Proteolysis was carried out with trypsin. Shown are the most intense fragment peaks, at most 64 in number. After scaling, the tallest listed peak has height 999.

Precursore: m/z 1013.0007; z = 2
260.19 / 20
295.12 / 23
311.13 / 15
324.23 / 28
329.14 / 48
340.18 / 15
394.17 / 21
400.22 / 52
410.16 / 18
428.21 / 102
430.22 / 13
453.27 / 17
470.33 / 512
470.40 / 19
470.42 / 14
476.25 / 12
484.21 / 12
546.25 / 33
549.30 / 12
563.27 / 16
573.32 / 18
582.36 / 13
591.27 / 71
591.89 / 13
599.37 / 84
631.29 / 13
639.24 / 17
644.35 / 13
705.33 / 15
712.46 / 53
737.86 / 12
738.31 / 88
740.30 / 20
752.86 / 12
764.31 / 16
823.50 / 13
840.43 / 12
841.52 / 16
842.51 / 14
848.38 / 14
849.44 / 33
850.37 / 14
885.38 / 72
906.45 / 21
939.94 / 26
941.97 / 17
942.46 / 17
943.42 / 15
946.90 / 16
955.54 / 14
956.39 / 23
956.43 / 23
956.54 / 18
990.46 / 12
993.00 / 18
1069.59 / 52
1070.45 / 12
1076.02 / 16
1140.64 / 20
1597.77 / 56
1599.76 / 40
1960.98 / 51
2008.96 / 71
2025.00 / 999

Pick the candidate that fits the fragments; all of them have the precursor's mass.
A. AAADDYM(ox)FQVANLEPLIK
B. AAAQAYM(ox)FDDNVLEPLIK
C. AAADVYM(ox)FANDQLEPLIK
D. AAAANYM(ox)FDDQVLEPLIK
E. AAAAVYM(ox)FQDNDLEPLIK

Chosen: C (AAADVYM(ox)FANDQLEPLIK).

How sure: high
Peaks accounted for:
| m/z | ion |
|---|---|
| 260.19 | y2 |
| 311.13 | b4-H2O |
| 324.23 | int PLI |
| 329.14 | b4 |
| 400.22 | a5 |
| 428.21 | b5 |
| 453.27 | int LEPL |
| 470.33 | y4 |
| 582.36 | y5-NH3 |
| 591.27 | b6 |
| 599.37 | y5 |
| 644.35 | y11 2+ |
| 712.46 | y6 |
| 738.31 | b7 |
| 823.50 | y7-NH3 |
| 840.43 | y14-NH3 2+ |
| 885.38 | b8 |
| 906.45 | y15 2+ |
| 941.97 | y16 2+ |
| 955.54 | y8 |
| 956.43 | b9 |
| 1069.59 | y9 |
| 1070.45 | b10 |
| 1140.64 | y10 |
| 1597.77 | y13 |
| 2025.00 | p |